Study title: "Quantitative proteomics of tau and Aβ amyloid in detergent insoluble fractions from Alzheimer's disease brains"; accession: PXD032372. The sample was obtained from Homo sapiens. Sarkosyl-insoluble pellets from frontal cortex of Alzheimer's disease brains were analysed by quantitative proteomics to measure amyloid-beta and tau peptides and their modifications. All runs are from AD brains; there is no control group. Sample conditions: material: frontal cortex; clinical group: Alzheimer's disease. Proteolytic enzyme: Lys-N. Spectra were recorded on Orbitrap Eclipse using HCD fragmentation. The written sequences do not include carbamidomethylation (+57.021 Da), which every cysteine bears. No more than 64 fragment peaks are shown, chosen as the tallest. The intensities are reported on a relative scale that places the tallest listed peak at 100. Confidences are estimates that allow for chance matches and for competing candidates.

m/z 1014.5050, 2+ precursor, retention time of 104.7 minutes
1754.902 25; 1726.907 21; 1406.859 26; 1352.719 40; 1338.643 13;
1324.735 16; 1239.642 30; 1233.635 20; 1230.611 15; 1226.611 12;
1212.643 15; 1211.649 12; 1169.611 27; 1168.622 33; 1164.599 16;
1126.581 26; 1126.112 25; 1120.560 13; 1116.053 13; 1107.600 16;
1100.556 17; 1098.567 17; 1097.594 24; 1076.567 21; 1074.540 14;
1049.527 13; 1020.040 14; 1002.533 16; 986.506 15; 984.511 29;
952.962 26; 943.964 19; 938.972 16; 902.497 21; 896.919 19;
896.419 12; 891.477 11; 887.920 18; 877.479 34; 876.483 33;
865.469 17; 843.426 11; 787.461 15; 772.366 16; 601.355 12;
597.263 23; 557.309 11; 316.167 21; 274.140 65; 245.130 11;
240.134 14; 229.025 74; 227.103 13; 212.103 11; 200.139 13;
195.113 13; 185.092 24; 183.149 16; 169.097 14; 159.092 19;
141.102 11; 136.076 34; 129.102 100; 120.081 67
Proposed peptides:
* MRYVASYLLAALGGNSSPSA | 0.90
Calculated monoisotopic mass: 2027.0146 Da
Share of listed intensity explained: 21%
From protein: Large ribosomal subunit protein P2 (RPLP2, P05387)
Residues: 1-20
Protein's organism: Homo sapiens
Interpreted peaks: 274.140 (y3+ +PSA), 984.511 (b8+), 1097.594 (b9+ +L), 1168.622 (b10+ +A), 1239.642 (b11+ +A), 1352.719 (b12+ +L), 1754.902 (b17+), 1726.907 (a17+), 136.076 (imm. Y)